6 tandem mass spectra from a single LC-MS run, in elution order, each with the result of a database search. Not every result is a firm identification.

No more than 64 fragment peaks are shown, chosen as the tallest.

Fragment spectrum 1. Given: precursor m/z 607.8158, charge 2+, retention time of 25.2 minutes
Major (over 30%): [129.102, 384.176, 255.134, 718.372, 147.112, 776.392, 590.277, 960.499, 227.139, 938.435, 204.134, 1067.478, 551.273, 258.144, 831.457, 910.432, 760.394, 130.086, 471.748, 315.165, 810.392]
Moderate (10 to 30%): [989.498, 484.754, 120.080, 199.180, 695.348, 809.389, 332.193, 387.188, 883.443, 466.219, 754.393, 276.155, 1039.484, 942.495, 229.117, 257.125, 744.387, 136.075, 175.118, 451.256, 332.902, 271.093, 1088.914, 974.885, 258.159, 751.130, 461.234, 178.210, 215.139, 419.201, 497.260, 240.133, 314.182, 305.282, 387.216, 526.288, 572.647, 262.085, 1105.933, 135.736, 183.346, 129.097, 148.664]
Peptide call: [Delta:H(2)C(2)]-LDEIKEEQGK, moderate
Precursor neutral mass: 1213.617 Da
Fragment annotation:
* 147.11 = y1
* 204.13 = y2
* 332.19 = y3
* 461.23 = y4
* 590.28 = y5
* 718.37 = y6
* 831.46 = y7
* 960.50 = y8
* 255.13 = b2
* 384.18 = b3
* 497.26 = b4
* 754.39 = b6
* 883.44 = b7
* 129.10 = y1-H2O
* 130.09 = y1-NH3
* 314.18 = y3-H2O
* 315.17 = y3-NH3
* 942.50 = y8-H2O
* 471.75 = y8-H2O 2+
* 227.14 = a2
* 240.13 = KE-H2O internal
* 258.14 = KE internal
* 387.19 = KEE internal

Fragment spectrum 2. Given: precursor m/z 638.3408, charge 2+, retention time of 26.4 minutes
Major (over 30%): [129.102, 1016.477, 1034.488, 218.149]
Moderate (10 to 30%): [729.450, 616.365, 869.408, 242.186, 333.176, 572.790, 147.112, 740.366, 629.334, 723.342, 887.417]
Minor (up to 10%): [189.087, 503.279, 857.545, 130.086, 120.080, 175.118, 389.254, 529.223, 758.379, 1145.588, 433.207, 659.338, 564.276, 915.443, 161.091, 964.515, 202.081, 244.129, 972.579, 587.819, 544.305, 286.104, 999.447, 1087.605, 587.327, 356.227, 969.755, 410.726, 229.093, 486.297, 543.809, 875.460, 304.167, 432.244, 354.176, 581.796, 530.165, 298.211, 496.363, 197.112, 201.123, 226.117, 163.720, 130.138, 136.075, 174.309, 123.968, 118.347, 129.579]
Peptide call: TSDN[Deamidated]KILAVDAK, very strong
Theoretical neutral mass: 1274.6718 Da | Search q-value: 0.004 | Protein match: Succinate--CoA ligase [ADP-forming] subunit beta (sucC, A5FHX8) | Position in protein: 213-224 | Precursor neutral mass: 1274.667 Da
Fragment annotation:
* 147.11 = y1
* 218.15 = y2
* 333.18 = y3
* 432.24 = y4
* 503.28 = y5
* 616.37 = y6
* 729.45 = y7
* 857.55 = y8
* 972.58 = y9
* 1087.61 = y10
* 544.31 = y10 2+
* 587.82 = y11 2+
* 189.09 = b2
* 129.10 = y1-H2O
* 130.09 = y1-NH3
* 201.12 = y2-NH3
* 356.23 = y7-H2O 2+
* 286.10 = b3-H2O
* 529.22 = b5-H2O
* 161.09 = a2
* 629.33 = parent-H2O 2+
* 298.21 = ILA internal

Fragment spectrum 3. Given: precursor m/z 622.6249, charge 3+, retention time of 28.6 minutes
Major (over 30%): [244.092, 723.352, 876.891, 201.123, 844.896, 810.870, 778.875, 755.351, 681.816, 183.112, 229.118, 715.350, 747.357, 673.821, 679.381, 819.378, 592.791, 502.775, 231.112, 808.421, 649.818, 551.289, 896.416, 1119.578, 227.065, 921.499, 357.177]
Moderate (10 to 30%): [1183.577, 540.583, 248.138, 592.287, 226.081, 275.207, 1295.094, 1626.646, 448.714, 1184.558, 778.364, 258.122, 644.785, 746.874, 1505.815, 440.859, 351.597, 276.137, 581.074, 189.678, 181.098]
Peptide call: IDQFYDM[Dioxidation]IEKEM[Oxidation]KK, strong
Theoretical neutral mass: 1864.8587 Da | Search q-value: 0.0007 | Protein match: OmpA/MotB domain protein (Fjoh_2921, A5FFS2) | Position in protein: 261-274 | Precursor neutral mass: 1864.853 Da
Fragment annotation:
* 275.21 = y2
* 551.29 = y4
* 679.38 = y5
* 808.42 = y6
* 921.50 = y7
* 681.82 = y10 2+
* 755.35 = y11 2+
* 819.38 = y12 2+
* 876.89 = y13 2+
* 229.12 = b2
* 357.18 = b3
* 649.82 = y10-CH4SO 2+
* 723.35 = y11-CH4SO 2+
* 810.87 = y12-NH3 2+
* 844.90 = y13-CH4SO 2+
* 201.12 = a2

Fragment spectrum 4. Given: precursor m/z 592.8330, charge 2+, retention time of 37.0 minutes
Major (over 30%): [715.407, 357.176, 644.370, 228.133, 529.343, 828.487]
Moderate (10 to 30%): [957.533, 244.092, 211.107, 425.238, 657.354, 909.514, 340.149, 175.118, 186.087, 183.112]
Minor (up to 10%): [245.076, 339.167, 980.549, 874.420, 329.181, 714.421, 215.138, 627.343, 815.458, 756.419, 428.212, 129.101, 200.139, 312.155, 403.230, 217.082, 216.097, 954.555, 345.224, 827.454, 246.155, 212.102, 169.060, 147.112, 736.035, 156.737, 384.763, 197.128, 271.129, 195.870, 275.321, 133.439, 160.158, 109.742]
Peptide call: LNEIAN[Deamidated]GLLAR, very strong
Theoretical neutral mass: 1183.6561 Da | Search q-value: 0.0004 | Protein match: Signal peptide peptidase A, SppA, 67K type (Fjoh_1718, A5FJ70) | Position in protein: 233-243 | Precursor neutral mass: 1183.651 Da
Fragment annotation:
* 175.12 = y1
* 246.16 = y2
* 529.34 = y5
* 644.37 = y6
* 715.41 = y7
* 828.49 = y8
* 957.53 = y9
* 228.13 = b2
* 357.18 = b3
* 627.34 = y6-NH3
* 211.11 = b2-NH3
* 339.17 = b3-H2O
* 340.15 = b3-NH3
* 200.14 = a2
* 329.18 = a3
* 216.10 = NE-CO internal
* 244.09 = NE internal
* 428.21 = NEIA internal

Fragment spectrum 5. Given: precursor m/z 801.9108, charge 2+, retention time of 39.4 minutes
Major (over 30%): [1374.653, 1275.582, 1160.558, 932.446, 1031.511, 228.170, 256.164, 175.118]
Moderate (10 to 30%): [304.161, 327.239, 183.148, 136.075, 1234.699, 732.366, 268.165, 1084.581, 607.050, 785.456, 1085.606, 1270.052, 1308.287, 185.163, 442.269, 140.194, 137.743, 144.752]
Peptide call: VKVDEVEALWEER with an M+1 precursor, very strong
Theoretical neutral mass: 1600.8097 Da | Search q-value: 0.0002 | Protein match: Sodium/hydrogen exchanger (Fjoh_5016, A5F9V8) | Position in protein: 489-501 | Precursor neutral mass: 1601.807 Da (M+1 peak)
Fragment annotation:
* 175.12 = y1
* 304.16 = y2
* 732.37 = y5
* 932.45 = y7
* 1031.51 = y8
* 1160.56 = y9
* 1275.58 = y10
* 1374.65 = y11
* 228.17 = b2
* 327.24 = b3
* 442.27 = b4

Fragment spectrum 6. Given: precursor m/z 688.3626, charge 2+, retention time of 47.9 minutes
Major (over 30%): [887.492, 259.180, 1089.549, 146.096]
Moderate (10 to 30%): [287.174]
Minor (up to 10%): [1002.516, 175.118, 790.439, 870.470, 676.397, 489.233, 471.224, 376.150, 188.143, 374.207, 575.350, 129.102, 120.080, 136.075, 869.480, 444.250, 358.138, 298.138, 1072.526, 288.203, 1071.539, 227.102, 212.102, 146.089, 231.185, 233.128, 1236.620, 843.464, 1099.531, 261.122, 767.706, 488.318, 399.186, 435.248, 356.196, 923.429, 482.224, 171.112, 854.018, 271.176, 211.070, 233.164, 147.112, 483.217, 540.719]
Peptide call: [Delta:H(2)C(2)]-LFSDPNTSTVLR, moderate
Precursor neutral mass: 1374.711 Da
Fragment annotation:
* 175.12 = y1
* 288.20 = y2
* 488.32 = y4
* 575.35 = y5
* 676.40 = y6
* 790.44 = y7
* 887.49 = y8
* 444.25 = y8 2+
* 1002.52 = y9
* 1089.55 = y10
* 1236.62 = y11
* 287.17 = b2
* 374.21 = b3
* 489.23 = b4
* 271.18 = y2-NH3
* 869.48 = y8-H2O
* 870.47 = y8-NH3
* 435.25 = y8-H2O 2+
* 1071.54 = y10-H2O
* 1072.53 = y10-NH3
* 356.20 = b3-H2O
* 471.22 = b4-H2O
* 259.18 = a2
* 212.10 = PN internal
* 120.08 = imm. F

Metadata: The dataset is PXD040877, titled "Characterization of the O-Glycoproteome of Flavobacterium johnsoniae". Source species: Flavobacterium johnsoniae UW101. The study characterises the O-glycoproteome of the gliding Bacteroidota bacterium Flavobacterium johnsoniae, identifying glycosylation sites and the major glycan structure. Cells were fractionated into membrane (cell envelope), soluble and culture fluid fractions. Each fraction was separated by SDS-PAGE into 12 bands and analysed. Sample details: strain: UW101; extract: SDS-PAGE gel bands, trypsin digest. Digestion protease: trypsin. The experiment used Orbitrap Fusion Lumos as its mass spectrometer.